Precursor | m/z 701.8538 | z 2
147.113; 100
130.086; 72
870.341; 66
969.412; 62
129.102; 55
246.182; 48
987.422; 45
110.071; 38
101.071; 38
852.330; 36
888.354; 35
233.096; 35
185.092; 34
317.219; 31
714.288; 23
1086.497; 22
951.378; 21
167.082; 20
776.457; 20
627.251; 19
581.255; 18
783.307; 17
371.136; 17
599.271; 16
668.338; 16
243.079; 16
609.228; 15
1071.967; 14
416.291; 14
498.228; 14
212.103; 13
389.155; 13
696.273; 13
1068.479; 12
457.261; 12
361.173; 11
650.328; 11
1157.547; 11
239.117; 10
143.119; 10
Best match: EMQTHSSSVVAVK (prob. 99%)
Explained intensity: 77% | Neutral mass: 1401.693 Da | Order not fixed by the main ion series: E1-Q3
Interpreted peaks: 101.071 (immonium Q); 110.071 (immonium H); 129.102 (y1-H2O+); 130.086 (y1-NH3+); 147.113 (y1+); 233.096 (a2+); 243.079 (b2-H2O+); 246.182 (y2+); 317.219 (y3+); 361.173 (internal SSSV); 371.136 (b3-H2O+); 389.155 (b3+); 416.291 (y4+); 457.261 (y9++); 627.251 (b5+); 696.273 (b6-H2O+); 714.288 (b6+); 776.457 (y8+); 783.307 (b7-H2O+); 870.341 (b8-H2O+); 888.354 (b8+); 969.412 (b9-H2O+); 987.422 (b9+); 1068.479 (b10-H2O+); 1086.497 (b10+); 1157.547 (b11+)

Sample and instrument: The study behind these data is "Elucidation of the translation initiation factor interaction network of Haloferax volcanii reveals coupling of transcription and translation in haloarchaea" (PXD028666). In terms of species, the sample is from Haloferax volcanii. Recorded for this sample: material: cytoplasmic extract, nickel affinity eluate; extract: His6-tag co-affinity isolation, tryptic digest. Digestion enzyme: trypsin. MS2 spectra: HCD, acquired on LTQ Orbitrap Velos.